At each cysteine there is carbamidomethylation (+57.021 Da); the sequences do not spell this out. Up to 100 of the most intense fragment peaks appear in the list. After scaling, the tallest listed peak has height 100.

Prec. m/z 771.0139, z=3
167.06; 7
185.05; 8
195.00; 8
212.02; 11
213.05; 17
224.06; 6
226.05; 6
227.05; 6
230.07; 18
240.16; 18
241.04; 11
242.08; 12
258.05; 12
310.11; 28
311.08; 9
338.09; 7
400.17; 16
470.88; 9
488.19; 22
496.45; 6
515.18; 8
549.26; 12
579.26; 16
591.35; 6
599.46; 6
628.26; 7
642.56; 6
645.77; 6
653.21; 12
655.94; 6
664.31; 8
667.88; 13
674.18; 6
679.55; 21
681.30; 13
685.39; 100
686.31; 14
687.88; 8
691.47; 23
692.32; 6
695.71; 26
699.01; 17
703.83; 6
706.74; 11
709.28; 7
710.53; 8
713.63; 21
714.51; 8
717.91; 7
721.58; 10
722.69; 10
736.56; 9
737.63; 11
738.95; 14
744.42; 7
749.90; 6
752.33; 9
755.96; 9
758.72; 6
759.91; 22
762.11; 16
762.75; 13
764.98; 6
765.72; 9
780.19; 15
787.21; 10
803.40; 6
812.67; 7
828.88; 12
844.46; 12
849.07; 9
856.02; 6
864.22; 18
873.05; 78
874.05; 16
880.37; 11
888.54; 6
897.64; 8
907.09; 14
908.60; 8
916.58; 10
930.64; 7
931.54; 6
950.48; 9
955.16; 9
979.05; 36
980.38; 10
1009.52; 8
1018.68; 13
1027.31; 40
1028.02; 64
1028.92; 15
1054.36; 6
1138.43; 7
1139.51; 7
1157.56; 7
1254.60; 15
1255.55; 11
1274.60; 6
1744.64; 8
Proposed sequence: QEPPDPEEDK(+8)EENK(+8)DDSASK(+8) - high
Chemical formula: C74[13C]18H143N19[15N]6O43; Intensity explained: 37%; Cleavages seen: 14 of 19; Organism: Homo sapiens; Measured neutral mass: 2310.020 Da
Identified fragments: 224.06 = y2-H2O; 230.07 = a2; 240.16 = b2-H2O; 242.08 = y2; 258.05 = b2; 338.09 = b3-NH3; 400.17 = y4; 515.18 = y5; 549.26 = b5-H2O; 653.21 = y17+++; 664.31 = b6; 685.39 = y18+++; 695.71 = y12++; 759.91 = y13++; 873.05 = y15++; 880.37 = y8; 930.64 = y16++; 979.05 = y17++; 1009.52 = y9; 1018.68 = y18-H2O++; 1027.31 = y18++; 1138.43 = y10; 1274.60 = y11; 1744.64 = y15

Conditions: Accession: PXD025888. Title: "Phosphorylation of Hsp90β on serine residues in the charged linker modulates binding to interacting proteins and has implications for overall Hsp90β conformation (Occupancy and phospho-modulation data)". The sample was prepared from Homo sapiens. Acquisition was done on Orbitrap Fusion. MS2 resolution: low (0.5 m/z tolerance).